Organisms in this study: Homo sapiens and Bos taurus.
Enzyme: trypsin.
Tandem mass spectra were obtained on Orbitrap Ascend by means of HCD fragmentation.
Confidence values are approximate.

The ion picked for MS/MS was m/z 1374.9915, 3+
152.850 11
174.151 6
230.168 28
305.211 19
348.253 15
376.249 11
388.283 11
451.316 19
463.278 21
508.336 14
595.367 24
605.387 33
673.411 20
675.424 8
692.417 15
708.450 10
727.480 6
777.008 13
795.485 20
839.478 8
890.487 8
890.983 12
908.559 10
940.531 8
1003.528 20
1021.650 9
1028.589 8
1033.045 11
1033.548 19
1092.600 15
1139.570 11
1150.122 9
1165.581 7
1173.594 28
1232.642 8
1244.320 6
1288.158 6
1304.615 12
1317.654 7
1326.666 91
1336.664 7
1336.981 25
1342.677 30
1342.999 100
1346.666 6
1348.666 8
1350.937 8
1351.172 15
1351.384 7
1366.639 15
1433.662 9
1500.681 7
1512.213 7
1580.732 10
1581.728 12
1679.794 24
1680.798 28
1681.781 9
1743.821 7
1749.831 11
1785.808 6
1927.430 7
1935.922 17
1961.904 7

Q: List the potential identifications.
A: [+304.2071]-ASPITNDGEDEFVPS[+79.9663]DGLDK[+304.2071]DEYTFSPGK[+304.2071]
Est. probability: 99%
Alternative assignments: none

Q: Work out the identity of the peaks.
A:
ion	m/z
cleaved tag	305.211
a1	348.253
b1	376.249
y1	451.316
b2	463.278
y2	508.336
y3	605.387
b4	673.411
y4	692.417
y5	839.478
y10^2+	890.487
y10^2+ 13C	890.983
y6	940.531
b7	1003.528
y13^2+	1033.045
y13^2+ 13C	1033.548
y16-H3PO4^2+	1173.594
y8	1232.642
b10	1304.615
y18-H2O^2+	1336.664
b11	1433.662
b12	1580.732
b12 13C	1581.728
b13	1679.794
b13 13C	1680.798